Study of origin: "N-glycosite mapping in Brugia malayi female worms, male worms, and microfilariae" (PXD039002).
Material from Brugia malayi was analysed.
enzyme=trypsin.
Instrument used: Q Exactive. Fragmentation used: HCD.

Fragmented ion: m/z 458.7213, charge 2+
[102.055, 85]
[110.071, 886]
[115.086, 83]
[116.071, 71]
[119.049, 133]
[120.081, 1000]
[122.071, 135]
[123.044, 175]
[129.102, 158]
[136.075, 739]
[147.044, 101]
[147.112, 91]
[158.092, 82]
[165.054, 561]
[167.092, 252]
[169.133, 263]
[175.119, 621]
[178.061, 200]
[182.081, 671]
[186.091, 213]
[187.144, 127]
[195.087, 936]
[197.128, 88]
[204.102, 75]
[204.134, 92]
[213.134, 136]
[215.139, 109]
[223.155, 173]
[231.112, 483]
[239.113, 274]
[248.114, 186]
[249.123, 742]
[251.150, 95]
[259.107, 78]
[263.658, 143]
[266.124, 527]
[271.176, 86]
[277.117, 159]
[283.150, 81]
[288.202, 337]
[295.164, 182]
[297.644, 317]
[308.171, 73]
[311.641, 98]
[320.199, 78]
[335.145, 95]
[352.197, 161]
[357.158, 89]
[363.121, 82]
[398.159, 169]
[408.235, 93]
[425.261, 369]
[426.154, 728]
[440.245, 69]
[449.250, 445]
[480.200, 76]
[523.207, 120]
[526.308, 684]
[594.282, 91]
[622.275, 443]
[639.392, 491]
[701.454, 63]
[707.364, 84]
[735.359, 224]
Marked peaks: 110.071 H immonium; 136.075 Y immonium; 167.092 a2; 182.081 y1; 195.087 b2; 248.114 b3-H2O; 266.124 b3; 295.164 y2; 311.641 b6^2; 357.158 int C(cam)PV; 398.159 a4; 426.154 b4; 523.207 b5; 594.282 a6; 622.275 b6; 707.364 a7; 735.359 b7
Match: GHAC(cam)PVLY, confident, 99%
Modifications: carbamidomethylation on C4
Elemental formula: C41H61N11O11S
Precursor error: +0.8 ppm
Taxon: Brugia malayi
Neutral mass: 915.428 Da